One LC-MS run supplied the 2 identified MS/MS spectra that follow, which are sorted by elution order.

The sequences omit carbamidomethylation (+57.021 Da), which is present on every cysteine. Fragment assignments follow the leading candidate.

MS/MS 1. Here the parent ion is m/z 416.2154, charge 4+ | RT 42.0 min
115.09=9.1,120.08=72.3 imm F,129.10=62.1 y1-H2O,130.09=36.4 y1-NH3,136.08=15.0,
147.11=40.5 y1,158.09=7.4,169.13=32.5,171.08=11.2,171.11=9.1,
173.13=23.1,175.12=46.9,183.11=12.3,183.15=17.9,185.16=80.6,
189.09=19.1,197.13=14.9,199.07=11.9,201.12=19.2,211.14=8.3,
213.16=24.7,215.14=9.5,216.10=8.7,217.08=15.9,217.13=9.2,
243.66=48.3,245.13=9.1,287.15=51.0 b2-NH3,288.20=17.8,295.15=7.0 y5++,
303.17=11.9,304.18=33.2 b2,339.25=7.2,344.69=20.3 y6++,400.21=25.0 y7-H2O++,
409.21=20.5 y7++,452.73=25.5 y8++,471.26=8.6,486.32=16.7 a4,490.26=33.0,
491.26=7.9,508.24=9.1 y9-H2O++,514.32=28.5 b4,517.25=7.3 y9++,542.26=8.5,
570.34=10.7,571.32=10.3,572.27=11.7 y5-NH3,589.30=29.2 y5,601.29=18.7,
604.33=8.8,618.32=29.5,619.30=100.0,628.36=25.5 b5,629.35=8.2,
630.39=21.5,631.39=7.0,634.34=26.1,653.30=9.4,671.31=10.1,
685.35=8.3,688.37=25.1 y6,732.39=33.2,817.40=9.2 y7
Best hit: FRPLNESEVNRGDK via the M+1 peak, 0.90
Measured neutral mass: 1660.832 Da (M+1 peak)
Residues the ladder does not order: F1-R2, P3-L4, N10-D13

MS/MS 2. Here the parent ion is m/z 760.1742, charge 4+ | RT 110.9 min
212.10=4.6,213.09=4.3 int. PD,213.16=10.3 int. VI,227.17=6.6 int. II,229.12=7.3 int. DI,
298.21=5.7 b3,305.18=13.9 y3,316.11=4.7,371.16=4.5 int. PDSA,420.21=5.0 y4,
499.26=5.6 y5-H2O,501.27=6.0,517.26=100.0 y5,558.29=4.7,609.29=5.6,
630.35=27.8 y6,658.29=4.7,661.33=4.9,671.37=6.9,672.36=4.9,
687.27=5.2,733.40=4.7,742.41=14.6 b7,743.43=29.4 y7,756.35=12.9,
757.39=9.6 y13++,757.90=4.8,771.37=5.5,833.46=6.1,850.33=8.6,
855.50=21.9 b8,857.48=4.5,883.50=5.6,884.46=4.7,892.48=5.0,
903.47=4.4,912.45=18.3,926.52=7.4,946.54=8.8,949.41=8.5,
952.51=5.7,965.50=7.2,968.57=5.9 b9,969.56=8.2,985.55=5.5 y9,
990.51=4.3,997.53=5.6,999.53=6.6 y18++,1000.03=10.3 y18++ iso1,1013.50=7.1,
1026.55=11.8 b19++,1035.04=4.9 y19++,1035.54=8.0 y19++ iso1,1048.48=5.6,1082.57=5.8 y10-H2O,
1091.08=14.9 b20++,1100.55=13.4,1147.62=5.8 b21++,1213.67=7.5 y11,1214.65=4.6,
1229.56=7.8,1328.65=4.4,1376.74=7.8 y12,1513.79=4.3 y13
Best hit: AIISNKDILATNGVIHYIDELLIPDSAK via the M+1 peak, 0.90
Measured neutral mass: 3036.668 Da (M+1 peak)
Residues the ladder does not order: A1-I3, S4-D7, T11-I15, I18-D19, S26-K28

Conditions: The sample originates from Homo sapiens. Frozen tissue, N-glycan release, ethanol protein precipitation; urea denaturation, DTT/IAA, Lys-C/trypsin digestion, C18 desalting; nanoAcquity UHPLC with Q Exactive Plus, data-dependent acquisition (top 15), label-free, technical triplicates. The sample: material: lung tissue; clinical group: lung adenocarcinoma tumor; method: nanoLC-MS/MS, Q Exactive Plus, data-dependent, label-free. Enzyme: trypsin. Fragmentation type: HCD.